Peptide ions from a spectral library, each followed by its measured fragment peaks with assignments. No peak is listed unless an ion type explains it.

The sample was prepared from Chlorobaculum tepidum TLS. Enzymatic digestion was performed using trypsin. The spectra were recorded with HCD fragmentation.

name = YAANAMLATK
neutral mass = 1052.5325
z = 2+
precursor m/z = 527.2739
  [185.129, 501] = internal LA
  [186.087, 744] = internal AN
  [207.113, 10000] = a2
  [235.108, 5005] = b2
  [248.161, 1403] = y2
  [257.125, 1575] = internal AAN
  [306.145, 498] = b3
  [316.169, 543] = internal AML
  [317.128, 493] = internal NAM
  [319.198, 2336] = y3
  [388.165, 537] = internal ANAM
  [432.282, 1936] = y4
  [474.201, 534] = b5-NH3
  [563.323, 1625] = y5
  [634.361, 1906] = y6
  [748.403, 2252] = y7
  [819.440, 6255] = y8
  [890.478, 2588] = y9
Confidence in the match: very high

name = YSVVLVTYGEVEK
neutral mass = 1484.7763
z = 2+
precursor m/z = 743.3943
  [185.165, 1567] = internal VL-CO
  [199.144, 1271] = internal VV
  [201.123, 1519] = internal VT
  [213.160, 1807] = internal VL
  [223.107, 3049] = a2
  [233.092, 4197] = b2-H2O
  [251.102, 4094] = b2
  [258.144, 2150] = y2-H2O
  [286.139, 1237] = internal GEV
  [286.176, 1748] = internal SVV
  [312.228, 1154] = internal VVL
  [332.160, 10000] = b3-H2O
  [350.135, 1520] = internal YGE
  [350.171, 2903] = b3
  [375.224, 2786] = y3
  [399.260, 1292] = internal SVVL
  [449.239, 1489] = b4
  [451.183, 1594] = internal TYGE
  [561.288, 4365] = y5
  [724.351, 3518] = y6
  [825.397, 6572] = y7
  [924.465, 6250] = y8
  [1037.550, 6553] = y9
  [1136.619, 4158] = y10
Confidence in the match: very high

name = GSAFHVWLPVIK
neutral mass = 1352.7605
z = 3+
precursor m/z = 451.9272
  [198.087, 930] = b3-H2O
  [228.662, 1431] = y4++
  [242.186, 1152] = y2-H2O
  [260.196, 5840] = y2
  [310.212, 1859] = internal LPV
  [356.172, 4155] = internal AFH
  [359.266, 972] = y3
  [384.203, 1256] = internal FHV
  [455.239, 1705] = internal AFHV
  [456.317, 10000] = y4
  [482.214, 890] = b5-H2O
  [496.304, 1686] = y8++
  [569.401, 1895] = y5
  [599.290, 1189] = b6
  [755.480, 3127] = y6
  [854.545, 1992] = y7
  [991.608, 704] = y8
Confidence in the match: very high

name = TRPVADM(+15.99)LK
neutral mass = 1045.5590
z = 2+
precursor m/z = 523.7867
  [241.129, 2017] = b2-NH3
  [258.156, 1371] = b2
  [260.197, 862] = y2
  [263.069, 327] = internal DM(+15.99)
  [320.674, 405] = b6++
  [334.106, 264] = internal ADM(+15.99)
  [343.233, 801] = y3-CH4SO
  [383.193, 381] = internal PVAD
  [394.192, 618] = b7++
  [395.212, 287] = y7++
  [407.232, 801] = y3
  [426.282, 236] = a4
  [454.276, 400] = b4
  [458.261, 292] = y4-CH4SO
  [491.787, 10000] = prec-CH4SO++
  [514.781, 294] = prec-H2O++
  [529.297, 226] = y5-CH4SO
  [593.295, 454] = y5
  [612.346, 329] = a6
  [640.341, 5215] = b6
  [723.378, 1672] = b7-CH4SO
  [725.417, 1295] = y7-CH4SO
  [787.376, 1669] = b7
  [789.416, 1874] = y7
  [836.461, 1251] = b8-CH4SO
  [872.463, 1022] = a8
  [900.459, 715] = b8
Confidence in the match: very high

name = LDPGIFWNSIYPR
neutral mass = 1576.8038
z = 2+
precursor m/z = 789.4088
  [201.123, 1462] = a2
  [229.118, 1093] = b2
  [268.165, 3201] = internal PGI
  [270.108, 2417] = internal DPG
  [272.172, 1372] = y2
  [383.192, 1610] = b4
  [415.234, 706] = internal PGIF
  [435.234, 1246] = y3
  [635.350, 1053] = y5
  [675.352, 2678] = y11++
  [749.394, 3442] = y6
  [935.472, 4932] = y7
  [1082.542, 10000] = y8
  [1195.621, 1404] = y9
  [1252.647, 2144] = y10
  [1349.695, 1170] = y11
Confidence in the match: very high